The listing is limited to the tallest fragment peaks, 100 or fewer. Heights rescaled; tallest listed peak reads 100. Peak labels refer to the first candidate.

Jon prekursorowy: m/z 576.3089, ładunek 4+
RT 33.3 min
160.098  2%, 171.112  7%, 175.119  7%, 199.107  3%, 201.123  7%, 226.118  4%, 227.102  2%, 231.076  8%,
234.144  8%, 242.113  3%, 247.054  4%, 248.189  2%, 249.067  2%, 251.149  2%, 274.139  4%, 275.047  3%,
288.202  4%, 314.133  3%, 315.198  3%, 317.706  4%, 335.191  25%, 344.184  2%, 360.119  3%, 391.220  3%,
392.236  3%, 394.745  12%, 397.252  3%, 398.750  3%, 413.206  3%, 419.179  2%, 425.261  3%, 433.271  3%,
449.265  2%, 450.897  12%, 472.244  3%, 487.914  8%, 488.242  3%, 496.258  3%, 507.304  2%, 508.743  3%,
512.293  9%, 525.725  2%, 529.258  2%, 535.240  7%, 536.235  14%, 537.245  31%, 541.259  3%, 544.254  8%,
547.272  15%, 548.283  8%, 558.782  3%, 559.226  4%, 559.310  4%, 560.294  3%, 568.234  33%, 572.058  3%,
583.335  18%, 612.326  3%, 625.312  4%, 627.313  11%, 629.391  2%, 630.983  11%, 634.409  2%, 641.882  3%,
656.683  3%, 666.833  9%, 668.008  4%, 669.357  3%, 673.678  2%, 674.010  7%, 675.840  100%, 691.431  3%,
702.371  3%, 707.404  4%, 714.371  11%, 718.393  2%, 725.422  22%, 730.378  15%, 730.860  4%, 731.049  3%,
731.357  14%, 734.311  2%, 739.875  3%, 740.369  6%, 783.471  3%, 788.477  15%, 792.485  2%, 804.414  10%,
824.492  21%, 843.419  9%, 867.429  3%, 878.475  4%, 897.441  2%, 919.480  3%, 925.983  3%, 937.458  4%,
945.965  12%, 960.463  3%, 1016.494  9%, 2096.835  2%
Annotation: {"171.11": "b2", "199.11": "int(PT)", "226.12": "int(QP)", "227.10": "int(PE)", "234.14": "y2", "274.14": "y5++", "314.13": "int(PES)", "335.19": "y3", "391.22": "int(PHR)", "450.90": "y12+++", "529.26": "y5-H2O", "541.26": "int(PESVQ)", "547.27": "y5", "558.78": "y10++", "572.06": "prec-NH3++++", "627.31": "y11++", "630.98": "y17+++", "656.68": "b18+++", "666.83": "y12-H2O++", "673.68": "y18+++", "675.84": "y12++", "707.40": "b7-H2O", "725.42": "b7", "730.38": "y20+++", "730.86": "y13-H2O++", "731.36": "y13-NH3++", "739.88": "y13++", "824.49": "b8", "878.48": "b16++", "897.44": "y16++", "937.46": "y17-NH3++", "945.97": "y17++", "960.46": "y9"}
Candidate: LGIKPESVQPHRPTTNPN(deam)TSK
Estimated confidence: 99%
Also possible: none
Molecular formula: C99H164N30O33; Precursor mass error: -0.5 ppm; Intensity explained: 48%; Bonds covered: 14 of 20

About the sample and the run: Material from Homo sapiens was analysed. Recorded for this sample: strain: HCA2-hTert; material: primary fibroblasts; genotype: ATG5 knockout; treatment: heavy SILAC labeling (13C6 Arg, 13C6 Lys); time: 4 days of labeling; medium: SILAC MEM with 15% dialyzed FBS; setting: confluent quiescent culture; fraction: 5. Digestion: trypsin. Fragmentation was done with HCD.